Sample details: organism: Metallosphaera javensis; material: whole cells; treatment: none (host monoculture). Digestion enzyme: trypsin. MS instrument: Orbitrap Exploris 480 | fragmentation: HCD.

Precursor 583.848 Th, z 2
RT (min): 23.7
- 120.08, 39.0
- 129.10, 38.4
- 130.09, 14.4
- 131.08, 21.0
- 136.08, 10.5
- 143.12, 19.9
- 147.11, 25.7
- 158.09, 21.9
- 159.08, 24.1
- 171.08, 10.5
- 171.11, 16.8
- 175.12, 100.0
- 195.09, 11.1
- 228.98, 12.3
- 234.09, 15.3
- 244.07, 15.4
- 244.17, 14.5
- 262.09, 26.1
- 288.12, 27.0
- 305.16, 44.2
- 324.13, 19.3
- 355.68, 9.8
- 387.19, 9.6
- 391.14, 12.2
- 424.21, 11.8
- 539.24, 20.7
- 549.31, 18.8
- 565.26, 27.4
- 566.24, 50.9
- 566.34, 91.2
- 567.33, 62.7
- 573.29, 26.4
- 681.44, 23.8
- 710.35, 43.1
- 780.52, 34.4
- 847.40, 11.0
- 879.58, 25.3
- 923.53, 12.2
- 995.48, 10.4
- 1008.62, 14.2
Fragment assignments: 129.10 -> y1-H2O; 130.09 -> y1-NH3; 131.08 -> a2; 147.11 -> y1; 159.08 -> b2; 244.17 -> y2; 288.12 -> b3; 387.19 -> b4; 681.44 -> y6; 879.58 -> y8; 923.53 -> b9; 1008.62 -> y9
Likeliest peptide: SAEVVLRPAPK (near certain)
Modifications: none
Calculated monoisotopic mass: 1165.6819 Da
Backbone bonds with an ion: 6 of 10
Measured neutral mass: 1165.681 Da
Order taken from the database: S1-A2, L6-A9